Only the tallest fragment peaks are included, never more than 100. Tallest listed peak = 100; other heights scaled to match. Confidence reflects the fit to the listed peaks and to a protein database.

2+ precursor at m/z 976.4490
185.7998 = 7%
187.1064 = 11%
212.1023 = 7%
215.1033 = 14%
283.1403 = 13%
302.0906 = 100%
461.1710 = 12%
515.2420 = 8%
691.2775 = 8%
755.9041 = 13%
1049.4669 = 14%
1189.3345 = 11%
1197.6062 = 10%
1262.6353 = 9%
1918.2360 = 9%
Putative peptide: DVMDMVLVTQYFDTM[Oxidation]K
Reliability: 0.90
Close rivals: none
Modifications: oxidation on M15; Molecular formula: C85H134N18O28S3; Bonds covered: 4 of 15; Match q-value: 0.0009
Fragment ions:
187.1064	a2
215.1033	b2
461.1710	b4
691.2775	b6
1049.4669	y8

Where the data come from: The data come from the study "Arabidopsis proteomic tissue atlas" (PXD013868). In terms of species, the sample is from Arabidopsis thaliana. The sample: strain: Columbia-0; genotype: wild type. Proteins were digested with trypsin. Acquisition: HCD on Q Exactive HF.